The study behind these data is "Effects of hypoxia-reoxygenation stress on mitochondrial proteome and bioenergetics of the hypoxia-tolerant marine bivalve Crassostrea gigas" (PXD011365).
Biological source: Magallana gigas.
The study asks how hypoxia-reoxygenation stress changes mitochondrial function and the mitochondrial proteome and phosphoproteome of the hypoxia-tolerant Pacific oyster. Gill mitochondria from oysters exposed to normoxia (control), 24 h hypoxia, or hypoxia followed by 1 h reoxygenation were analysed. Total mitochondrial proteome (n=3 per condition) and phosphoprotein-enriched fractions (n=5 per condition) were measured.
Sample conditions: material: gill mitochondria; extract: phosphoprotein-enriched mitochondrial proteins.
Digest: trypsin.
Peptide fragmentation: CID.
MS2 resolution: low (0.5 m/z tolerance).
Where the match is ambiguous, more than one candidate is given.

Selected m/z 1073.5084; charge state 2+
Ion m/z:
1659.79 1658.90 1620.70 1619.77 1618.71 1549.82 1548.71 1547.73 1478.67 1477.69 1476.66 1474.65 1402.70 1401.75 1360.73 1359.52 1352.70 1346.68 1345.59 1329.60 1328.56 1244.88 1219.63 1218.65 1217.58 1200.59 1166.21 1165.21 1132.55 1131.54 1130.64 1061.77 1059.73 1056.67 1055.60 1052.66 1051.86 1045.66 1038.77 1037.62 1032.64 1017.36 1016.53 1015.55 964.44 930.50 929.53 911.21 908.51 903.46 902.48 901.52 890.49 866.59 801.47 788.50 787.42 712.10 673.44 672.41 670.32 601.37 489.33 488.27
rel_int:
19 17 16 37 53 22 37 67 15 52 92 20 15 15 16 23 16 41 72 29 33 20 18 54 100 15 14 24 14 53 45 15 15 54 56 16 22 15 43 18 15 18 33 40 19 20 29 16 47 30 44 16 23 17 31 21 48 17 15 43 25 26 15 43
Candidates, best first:
1) LEGDIAAMQSDLDDALNAQR, 99%
Molecular formula: C87H144N26O35S
Calculated mass: 2145.0008 Da
Explained intensity: 65%
Cleavages seen: 13 of 19
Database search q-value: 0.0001
Protein match: Paramyosin (CGI_10001653, K1QTC1)
Residues: 710-729
Neutral mass: 2145.002 Da
Order not shown by the fragments: L1-D4, N17-R20
Matched peaks:
- y4, 488.27
- y4 13C, 489.33
- y5, 601.37
- b7, 670.32
- y6, 672.41
- y6 13C, 673.44
- y7, 787.42
- y7 13C, 788.50
- b8, 801.47
- y16 2+, 866.59
- a9, 901.52
- y8, 902.48
- y8 13C, 903.46
- b9, 929.53
- b9 13C, 930.50
- y9, 1015.55
- y10, 1130.64
- b11, 1131.54
- b11 13C, 1132.55
- y11-NH3, 1200.59
- y11, 1217.58
- y11 13C, 1218.65
- y12, 1345.59
- y12 13C, 1346.68
- b13, 1359.52
- b14, 1474.65
- y13, 1476.66
- y13 13C, 1477.69
- y14, 1547.73
- y14 13C, 1548.71
- y15, 1618.71
- y15 13C, 1619.77
- b16, 1658.90
- b16 13C, 1659.79